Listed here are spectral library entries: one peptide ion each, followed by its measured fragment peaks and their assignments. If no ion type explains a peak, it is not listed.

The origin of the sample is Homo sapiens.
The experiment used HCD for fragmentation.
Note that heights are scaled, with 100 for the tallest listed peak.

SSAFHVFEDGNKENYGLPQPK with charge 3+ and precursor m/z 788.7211
110.073 18 immonium H
120.083 16 immonium F
129.104 36 y1-H2O
136.077 9 immonium Y
147.114 7 y1
226.121 35 int(PQ)
226.157 21 y2-H2O
228.100 19 b3-H2O
244.168 100 y2
246.110 15 b3
469.281 61 y4
502.245 23 a5
530.241 39 b5
601.315 9 a6
629.313 34 b6
639.388 26 y6
672.855 8 y12²⁺
724.832 9 b13²⁺
776.385 14 b7
782.712 16 parent-H2O³⁺
786.385 9 y14-NH3²⁺
794.891 7 y14²⁺
795.395 8 y14²⁺ 13C
802.446 20 y7
868.429 41 y15²⁺
905.415 8 b8
916.502 28 y8
917.962 28 y16²⁺
918.455 34 y16²⁺ 13C
986.483 16 y17²⁺
1020.455 16 b9
1045.548 30 y9
1052.486 8 b19-NH3²⁺
1060.984 14 b19²⁺
1191.520 16 b11
Assignment confidence: 99%